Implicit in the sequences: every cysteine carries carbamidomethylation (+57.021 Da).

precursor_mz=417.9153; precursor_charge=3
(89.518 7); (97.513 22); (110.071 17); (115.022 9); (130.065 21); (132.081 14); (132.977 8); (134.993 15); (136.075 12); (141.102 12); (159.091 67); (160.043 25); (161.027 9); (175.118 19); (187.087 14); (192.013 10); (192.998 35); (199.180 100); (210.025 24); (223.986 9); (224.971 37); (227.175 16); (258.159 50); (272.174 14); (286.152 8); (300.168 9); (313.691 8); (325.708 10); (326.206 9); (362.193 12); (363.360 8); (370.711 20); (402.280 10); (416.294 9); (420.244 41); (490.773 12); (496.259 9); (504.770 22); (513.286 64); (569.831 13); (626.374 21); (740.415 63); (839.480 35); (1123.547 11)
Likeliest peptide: LLWVNSHVKR
P(correct): 0.99
Other contenders: none
Elemental formula: C58H94N18O13 | Calculated monoisotopic mass: 1250.7248 Da | Cleavages seen: 7 of 9 | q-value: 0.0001 | Neutral mass: 1250.724 Da | Stretches of unproven order: S6-H7, V8-K9
Assignments:
(89.518 7) [unassigned]; (97.513 22) [unassigned]; (110.071 17) [H immonium]; (115.022 9) [unassigned]; (130.065 21) [unassigned]; (132.081 14) [unassigned]; (132.977 8) [unassigned]; (134.993 15) [unassigned]; (136.075 12) [unassigned]; (141.102 12) [unassigned]; (159.091 67) [W immonium]; (160.043 25) [unassigned]; (161.027 9) [unassigned]; (175.118 19) [y1+]; (187.087 14) [unassigned]; (192.013 10) [unassigned]; (192.998 35) [unassigned]; (199.180 100) [a2+]; (210.025 24) [unassigned]; (223.986 9) [unassigned]; (224.971 37) [unassigned]; (227.175 16) [b2+]; (258.159 50) [WV-CO internal]; (272.174 14) [LW-CO internal]; (286.152 8) [WV internal]; (300.168 9) [LW internal]; (313.691 8) [y5++]; (325.708 10) [unassigned]; (326.206 9) [unassigned]; (362.193 12) [y6-NH3++]; (363.360 8) [unassigned]; (370.711 20) [y6++]; (402.280 10) [y3+]; (416.294 9) [unassigned]; (420.244 41) [y7++]; (490.773 12) [unassigned]; (496.259 9) [unassigned]; (504.770 22) [y8-NH3++]; (513.286 64) [y8++]; (569.831 13) [y9++]; (626.374 21) [b5+]; (740.415 63) [y6+]; (839.480 35) [y7+]; (1123.547 11) [unassigned]

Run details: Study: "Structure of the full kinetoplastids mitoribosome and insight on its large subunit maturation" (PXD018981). Species in the dataset: Leishmania tarentolae and Trypanosoma cruzi cruzi. Peptides were generated by digestion with trypsin. Acquisition was done on Q Exactive.